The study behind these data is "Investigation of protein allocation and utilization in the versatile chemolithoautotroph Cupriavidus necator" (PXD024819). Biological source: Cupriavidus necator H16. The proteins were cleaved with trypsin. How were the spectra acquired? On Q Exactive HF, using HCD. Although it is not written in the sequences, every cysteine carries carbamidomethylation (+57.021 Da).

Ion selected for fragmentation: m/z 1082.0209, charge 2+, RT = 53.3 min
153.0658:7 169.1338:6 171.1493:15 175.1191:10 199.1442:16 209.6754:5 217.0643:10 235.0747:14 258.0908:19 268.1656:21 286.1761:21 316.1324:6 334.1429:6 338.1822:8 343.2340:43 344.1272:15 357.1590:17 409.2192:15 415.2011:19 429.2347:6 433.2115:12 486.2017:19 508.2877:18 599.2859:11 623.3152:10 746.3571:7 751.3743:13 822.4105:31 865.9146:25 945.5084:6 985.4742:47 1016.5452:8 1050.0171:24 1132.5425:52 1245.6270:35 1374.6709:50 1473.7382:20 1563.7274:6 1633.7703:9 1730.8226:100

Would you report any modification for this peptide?
Yes, list oxidation on M4.

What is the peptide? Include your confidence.
VVSM(ox)PCVELFYAQDVAYR
How sure: very high
Not ruled out: none close

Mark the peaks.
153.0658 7 none
169.1338 6 none
171.1493 15 a2
175.1191 10 y1
199.1442 16 b2
209.6754 5 none
217.0643 10 SM(ox)-H2O internal
235.0747 14 SM(ox) internal
258.0908 19 PC internal
268.1656 21 b3-H2O
286.1761 21 b3
316.1324 6 VSM(ox)-H2O internal
334.1429 6 VSM(ox) internal
338.1822 8 y2
343.2340 43 none
344.1272 15 none
357.1590 17 PCV internal
409.2192 15 y3
415.2011 19 b4-H2O
429.2347 6 none
433.2115 12 b4
486.2017 19 PCVE internal
508.2877 18 y4
599.2859 11 PCVEL internal
623.3152 10 y5
746.3571 7 PCVELF internal
751.3743 13 y6
822.4105 31 y7
865.9146 25 y14++
945.5084 6 none
985.4742 47 y8
1016.5452 8 none
1050.0171 24 p-CH4SO++
1132.5425 52 y9
1245.6270 35 y10
1374.6709 50 y11
1473.7382 20 y12
1563.7274 6 none
1633.7703 9 y13
1730.8226 100 y14